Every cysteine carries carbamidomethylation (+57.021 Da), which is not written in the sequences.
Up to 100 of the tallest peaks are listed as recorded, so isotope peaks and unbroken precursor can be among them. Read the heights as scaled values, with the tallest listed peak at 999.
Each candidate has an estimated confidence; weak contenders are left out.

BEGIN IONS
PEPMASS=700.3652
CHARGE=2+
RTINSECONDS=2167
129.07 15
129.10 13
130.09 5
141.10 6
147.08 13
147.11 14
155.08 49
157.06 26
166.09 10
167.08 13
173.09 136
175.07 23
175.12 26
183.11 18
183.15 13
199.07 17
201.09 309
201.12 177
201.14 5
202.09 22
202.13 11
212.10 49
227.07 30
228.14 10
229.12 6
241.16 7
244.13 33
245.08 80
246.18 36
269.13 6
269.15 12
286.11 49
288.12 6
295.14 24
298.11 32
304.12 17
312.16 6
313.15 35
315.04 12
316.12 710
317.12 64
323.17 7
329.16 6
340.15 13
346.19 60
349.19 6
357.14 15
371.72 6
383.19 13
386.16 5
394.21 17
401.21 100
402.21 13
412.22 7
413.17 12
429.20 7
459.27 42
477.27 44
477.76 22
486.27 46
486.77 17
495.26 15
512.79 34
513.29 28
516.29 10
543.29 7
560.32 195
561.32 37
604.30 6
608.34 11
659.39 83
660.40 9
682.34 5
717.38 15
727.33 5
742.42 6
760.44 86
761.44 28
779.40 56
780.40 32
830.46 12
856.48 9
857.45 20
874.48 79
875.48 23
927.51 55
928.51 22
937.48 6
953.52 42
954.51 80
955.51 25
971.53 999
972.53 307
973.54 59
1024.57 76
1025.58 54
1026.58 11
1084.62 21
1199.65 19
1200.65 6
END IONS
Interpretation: AEDIPNTVTLGNR
P(correct): 99%
Mods: none
Elemental formula: C58H98N18O22
Calculated monoisotopic mass: 1398.7103 Da
Precursor error: +4.0 ppm
Protein: Amine oxidase [copper-containing] 2 (AOC2, O75106)
Location: 684-696
Species: Homo sapiens
Residues the ladder does not order: A1-E2, G11-N12
Assignments: [(173.09, "a2"), (175.12, "y1"), (183.11, "TV-H2O internal"), (201.09, "b2"), (201.12, "TV internal"), (202.09, "b2+i"), (202.13, "TV internal+i"), (212.10, "PN internal"), (227.07, "ED-H2O internal"), (229.12, "DI internal"), (245.08, "ED internal"), (288.12, "a3"), (295.14, "PNT-H2O internal"), (298.11, "b3-H2O"), (313.15, "PNT internal"), (316.12, "b3"), (317.12, "b3+i"), (329.16, "y3-NH3"), (346.19, "y3"), (371.72, "y7-H2O²⁺"), (401.21, "a4"), (402.21, "a4+i"), (412.22, "PNTV internal"), (429.20, "b4"), (459.27, "y4"), (477.27, "y9-H2O²⁺"), (477.76, "y9-NH3²⁺"), (486.27, "y9²⁺"), (486.77, "y9²⁺+i"), (543.29, "y5-NH3"), (560.32, "y5"), (561.32, "y5+i"), (659.39, "y6"), (660.40, "y6+i"), (742.42, "y7-H2O"), (760.44, "y7"), (761.44, "y7+i"), (857.45, "y8-NH3"), (874.48, "y8"), (875.48, "y8+i"), (953.52, "y9-H2O"), (954.51, "y9-NH3"), (955.51, "y9-NH3+i"), (971.53, "y9"), (972.53, "y9+i"), (973.54, "y9+2i"), (1084.62, "y10"), (1199.65, "y11"), (1200.65, "y11+i")]

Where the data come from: This sample is of Homo sapiens origin. Ions fragmented via HCD.